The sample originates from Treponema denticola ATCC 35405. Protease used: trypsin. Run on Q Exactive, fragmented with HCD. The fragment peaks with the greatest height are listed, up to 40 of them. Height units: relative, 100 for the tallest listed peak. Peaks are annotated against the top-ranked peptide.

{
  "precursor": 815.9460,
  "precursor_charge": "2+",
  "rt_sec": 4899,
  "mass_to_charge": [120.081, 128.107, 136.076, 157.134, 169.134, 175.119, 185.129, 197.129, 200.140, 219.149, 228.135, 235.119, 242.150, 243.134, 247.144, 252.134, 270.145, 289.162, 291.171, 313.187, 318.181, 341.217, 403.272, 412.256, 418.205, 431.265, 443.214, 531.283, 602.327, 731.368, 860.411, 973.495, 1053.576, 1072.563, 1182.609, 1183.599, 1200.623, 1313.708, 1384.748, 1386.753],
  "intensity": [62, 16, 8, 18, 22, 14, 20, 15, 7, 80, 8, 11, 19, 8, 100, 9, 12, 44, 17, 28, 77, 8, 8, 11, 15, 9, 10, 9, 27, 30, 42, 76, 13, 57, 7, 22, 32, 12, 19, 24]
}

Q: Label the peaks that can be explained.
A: 120.081: imm(F), 157.134: int AL-CO, 175.119: y1, 185.129: int AL, 200.140: int QV-CO, 219.149: a2, 228.135: int QV, 242.150: int LQ, 243.134: int IE, 247.144: b2, 289.162: y3, 313.187: int ALQ, 318.181: b3, 341.217: int LQV, 403.272: a4, 412.256: int VALQ, 418.205: y4, 431.265: b4, 443.214: int IEEA, 602.327: y6, 731.368: y7, 860.411: y8, 973.495: y9, 1072.563: y10, 1182.609: y11-H2O, 1183.599: y11-NH3, 1200.623: y11, 1313.708: y12, 1384.748: y13

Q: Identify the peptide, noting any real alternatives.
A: FVALQVIEEAIEGGR
P(correct): 99%
Also possible: n/a